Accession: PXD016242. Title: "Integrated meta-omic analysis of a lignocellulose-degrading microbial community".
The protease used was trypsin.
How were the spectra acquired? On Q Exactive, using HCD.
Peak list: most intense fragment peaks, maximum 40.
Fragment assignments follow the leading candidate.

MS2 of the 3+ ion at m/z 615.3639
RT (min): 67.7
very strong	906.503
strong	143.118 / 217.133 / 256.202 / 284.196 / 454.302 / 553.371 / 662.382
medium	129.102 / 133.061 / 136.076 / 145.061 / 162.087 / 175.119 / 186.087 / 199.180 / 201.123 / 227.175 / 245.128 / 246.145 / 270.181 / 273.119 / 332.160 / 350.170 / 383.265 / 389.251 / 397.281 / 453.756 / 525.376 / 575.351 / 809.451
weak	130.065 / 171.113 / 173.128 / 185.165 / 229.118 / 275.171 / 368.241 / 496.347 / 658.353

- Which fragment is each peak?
  175.119 y1, 389.251 y3, 575.351 y5, 662.382 y6, 809.451 y7, 906.503 y8, 453.756 y8²⁺, 171.113 b1, 284.196 b2, 397.281 b3, 454.302 b4, 553.371 b5, 143.118 a1, 256.202 a2, 525.376 a5, 145.061 internal SG, 173.128 internal LS-CO, 186.087 internal GQ, 199.180 internal LL-CO, 201.123 internal LS, 217.133 internal PF-CO, 227.175 internal LL, 245.128 internal PF, 270.181 internal LGV, 273.119 internal SGQ, 332.160 internal PFS, 383.265 internal LLGV

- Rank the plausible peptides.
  {"(+57.02)-LLLGVLSGQPFSSVLTR": "good"}

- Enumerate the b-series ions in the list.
  b1, b2, b3, b4 and b5.

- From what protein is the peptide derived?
  3-phosphoshikimate 1-carboxyvinyltransferase (aroA, A3DGD9, Acetivibrio thermocellus), residues 96 to 112.

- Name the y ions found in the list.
  y1, y3, y5, y6, y7 and y8.

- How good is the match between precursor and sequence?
  The deviation from the calculated m/z of 615.3595 is +7.1 ppm.